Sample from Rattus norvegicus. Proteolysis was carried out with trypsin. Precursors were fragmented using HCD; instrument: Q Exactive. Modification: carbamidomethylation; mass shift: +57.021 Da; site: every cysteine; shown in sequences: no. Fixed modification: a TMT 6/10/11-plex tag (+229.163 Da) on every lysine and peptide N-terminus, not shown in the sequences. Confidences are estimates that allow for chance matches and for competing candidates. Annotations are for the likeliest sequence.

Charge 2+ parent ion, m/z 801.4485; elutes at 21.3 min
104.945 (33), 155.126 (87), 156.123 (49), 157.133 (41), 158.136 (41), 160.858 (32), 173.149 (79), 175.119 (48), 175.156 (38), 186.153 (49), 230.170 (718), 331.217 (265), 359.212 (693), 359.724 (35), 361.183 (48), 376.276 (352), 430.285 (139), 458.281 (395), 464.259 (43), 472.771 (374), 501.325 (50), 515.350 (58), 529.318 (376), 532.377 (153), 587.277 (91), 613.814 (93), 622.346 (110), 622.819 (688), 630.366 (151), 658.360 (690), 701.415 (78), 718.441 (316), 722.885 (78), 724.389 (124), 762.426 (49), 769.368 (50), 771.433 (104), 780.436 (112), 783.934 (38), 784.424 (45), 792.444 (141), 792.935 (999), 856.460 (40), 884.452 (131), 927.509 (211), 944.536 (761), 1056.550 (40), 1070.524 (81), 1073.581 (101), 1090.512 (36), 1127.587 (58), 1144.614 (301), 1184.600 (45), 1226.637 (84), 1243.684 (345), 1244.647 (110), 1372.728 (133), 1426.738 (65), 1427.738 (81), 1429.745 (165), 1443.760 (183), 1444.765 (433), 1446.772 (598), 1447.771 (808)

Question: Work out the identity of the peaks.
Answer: 376.276 (y1 +K) | 532.377 (y2 +R) | 718.441 (y4 +GE) | 944.536 (y6 +PE) | 472.771 (y6++) | 1073.581 (y7 +E) | 1144.614 (y8 +A) | 1243.684 (y9 +V) | 622.346 (y9++) | 359.212 (b1 +E) | 458.281 (b2 +V) | 529.318 (b3 +A) | 658.360 (b4 +E) | 884.452 (b6 +PE) | 1070.524 (b8 +GE) | 613.814 (b9++ +R) | 515.350 (y2-NH3) | 701.415 (y4-NH3) | 927.509 (y6-NH3) | 464.259 (y6-NH3++) | 1056.550 (y7-NH3) | 1127.587 (y8-NH3) | 331.217 (a1) | 430.285 (a2) | 501.325 (a3) | 630.366 (a4) | 856.460 (a6) | 792.444 (precursor-H2O++) | 792.935 (precursor-NH3++) | 230.170 (cleaved tag)

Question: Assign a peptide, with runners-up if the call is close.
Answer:
* EVAEPEGERK	near certain

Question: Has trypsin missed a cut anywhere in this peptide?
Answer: Cleavage did not occur after R9; the total is 1.

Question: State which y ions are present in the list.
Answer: y1, y2, y4, y6, y7, y8 and y9.